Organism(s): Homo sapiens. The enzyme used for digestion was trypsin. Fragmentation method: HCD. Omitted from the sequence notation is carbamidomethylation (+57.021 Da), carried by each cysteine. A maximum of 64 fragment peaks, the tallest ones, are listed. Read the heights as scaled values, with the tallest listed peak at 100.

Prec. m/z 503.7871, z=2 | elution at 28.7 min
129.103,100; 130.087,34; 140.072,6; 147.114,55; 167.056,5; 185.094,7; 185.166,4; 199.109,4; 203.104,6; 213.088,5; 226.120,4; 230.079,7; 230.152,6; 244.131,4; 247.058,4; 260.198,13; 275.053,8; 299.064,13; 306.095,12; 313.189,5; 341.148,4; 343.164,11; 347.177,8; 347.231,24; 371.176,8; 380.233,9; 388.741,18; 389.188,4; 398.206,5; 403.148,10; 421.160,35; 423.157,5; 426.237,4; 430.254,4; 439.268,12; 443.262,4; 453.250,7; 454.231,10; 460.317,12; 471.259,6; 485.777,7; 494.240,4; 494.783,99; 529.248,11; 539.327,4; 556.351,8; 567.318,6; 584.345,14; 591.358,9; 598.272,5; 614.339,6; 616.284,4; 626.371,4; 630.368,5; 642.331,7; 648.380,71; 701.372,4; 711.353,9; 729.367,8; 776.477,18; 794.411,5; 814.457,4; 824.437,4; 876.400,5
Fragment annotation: 129.103 [y(1)-H2O] | 130.087 [y(1)-NH3] | 147.114 [y(1)] | 203.104 [a(2)] | 213.088 [b(2)-H2O] | 230.152 [internal TK] | 260.198 [y(2)] | 347.231 [y(3)] | 380.233 [y(7)-NH3++] | 388.741 [y(7)++] | 389.188 [internal GMIS] | 398.206 [b(4)-H2O] | 430.254 [internal KGMI] | 439.268 [y(8)++] | 460.317 [y(4)] | 494.783 [precursor-H2O++] | 529.248 [b(5)-H2O] | 591.358 [y(5)] | 630.368 [y(6)-H2O] | 642.331 [b(6)-H2O] | 648.380 [y(6)] | 729.367 [b(7)-H2O] | 776.477 [y(7)]
Shortlist:
1. ETKGMISLK, probability 99%
Modified residues: none; Elemental formula: C43H79N11O14S; Theoretical neutral mass: 1005.5529 Da; Organism: Homo sapiens; Neutral mass: 1005.560 Da